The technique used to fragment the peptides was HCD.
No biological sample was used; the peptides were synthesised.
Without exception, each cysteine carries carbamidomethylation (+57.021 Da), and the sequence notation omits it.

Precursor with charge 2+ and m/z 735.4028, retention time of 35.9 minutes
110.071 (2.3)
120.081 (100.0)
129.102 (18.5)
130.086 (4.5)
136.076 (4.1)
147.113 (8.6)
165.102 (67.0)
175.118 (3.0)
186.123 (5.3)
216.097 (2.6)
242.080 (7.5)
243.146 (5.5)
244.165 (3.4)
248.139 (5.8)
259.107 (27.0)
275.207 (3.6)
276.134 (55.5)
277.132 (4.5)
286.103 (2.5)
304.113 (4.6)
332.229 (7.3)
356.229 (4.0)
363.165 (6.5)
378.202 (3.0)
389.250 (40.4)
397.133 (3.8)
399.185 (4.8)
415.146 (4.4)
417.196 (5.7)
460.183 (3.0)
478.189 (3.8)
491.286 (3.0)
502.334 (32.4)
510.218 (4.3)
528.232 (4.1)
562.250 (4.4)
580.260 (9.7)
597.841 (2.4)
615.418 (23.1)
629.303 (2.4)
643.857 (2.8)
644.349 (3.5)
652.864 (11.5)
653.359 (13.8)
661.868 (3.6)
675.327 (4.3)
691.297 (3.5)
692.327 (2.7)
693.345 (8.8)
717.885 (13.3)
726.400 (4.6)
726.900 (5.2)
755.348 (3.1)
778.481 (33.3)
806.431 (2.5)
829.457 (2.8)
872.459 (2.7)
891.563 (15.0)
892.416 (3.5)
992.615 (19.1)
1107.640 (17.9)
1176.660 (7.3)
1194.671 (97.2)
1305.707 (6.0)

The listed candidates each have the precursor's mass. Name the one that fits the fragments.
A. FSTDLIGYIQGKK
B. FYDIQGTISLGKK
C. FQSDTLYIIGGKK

C
Match counts for b and y ions: 4 for A, 4 for B and 17 for C.

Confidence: 0.99
Identified fragments:
- 120.08: imm(F)
- 129.10: y1-H2O
- 130.09: y1-NH3
- 136.08: imm(Y)
- 147.11: y1
- 186.12: internal-GK
- 216.10: internal-QS
- 243.15: internal-GGK
- 248.14: a2
- 259.11: b2-NH3
- 275.21: y2
- 276.13: b2
- 286.10: internal-SDT-H2O
- 304.11: internal-SDT
- 332.23: y3
- 356.23: internal-IGGK
- 363.17: b3
- 378.20: internal-TLY
- 389.25: y4
- 417.20: internal-SDTL
- 460.18: b4-H2O
- 478.19: b4
- 491.29: internal-TLYI
- 502.33: y5
- 597.84: y11++
- 615.42: y6
- 652.86: y12-H2O++
- 653.36: y12-NH3++
- 661.87: y12++
- 692.33: b6
- 726.40: precursor-H2O++
- 726.90: precursor-H2O++ 13C
- 778.48: y7
- 891.56: y8
- 992.62: y9
- 1107.64: y10
- 1176.66: y11-H2O
- 1194.67: y11